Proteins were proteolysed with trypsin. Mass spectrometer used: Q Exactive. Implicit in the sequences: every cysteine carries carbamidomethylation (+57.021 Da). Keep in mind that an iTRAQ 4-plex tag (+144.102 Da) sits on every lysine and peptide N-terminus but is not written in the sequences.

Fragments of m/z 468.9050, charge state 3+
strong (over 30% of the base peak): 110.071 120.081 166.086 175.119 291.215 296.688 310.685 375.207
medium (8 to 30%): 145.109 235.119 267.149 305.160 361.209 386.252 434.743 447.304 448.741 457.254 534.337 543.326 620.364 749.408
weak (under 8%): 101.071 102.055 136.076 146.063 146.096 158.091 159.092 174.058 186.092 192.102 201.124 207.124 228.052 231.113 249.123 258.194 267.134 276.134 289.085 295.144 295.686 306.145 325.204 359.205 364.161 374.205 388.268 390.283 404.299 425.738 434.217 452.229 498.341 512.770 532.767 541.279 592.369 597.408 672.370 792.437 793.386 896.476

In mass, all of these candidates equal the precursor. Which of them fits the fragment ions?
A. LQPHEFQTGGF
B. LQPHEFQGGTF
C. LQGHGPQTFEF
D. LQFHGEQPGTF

Result: B, LQPHEFQGGTF. Matching the b and y ions to the spectrum gives 10 for A, 12 for B, 3 for C and 5 for D.

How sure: very strong, 99%
Peak annotations: 120.081 [immonium F]; 375.207 [b5++]; 166.086 [y1]; 310.685 [b4++]; 110.071 [immonium H]; 386.252 [b2]; 448.741 [b6++]; 620.364 [b4]; 145.109 [cleaved tag]; 749.408 [b5]; 235.119 [internal PH]; 249.123 [y2-H2O]; 512.770 [b7++]; 541.279 [b8++]; 306.145 [y3-H2O]; 592.369 [a4]; 258.194 [b1]; 207.124 [internal PH-CO]; 364.161 [internal PHE]; 102.055 [immonium E]; 101.071 [immonium Q]; 276.134 [internal FQ]; 267.134 [y2]; 896.476 [b6]; 532.767 [b8-NH3++]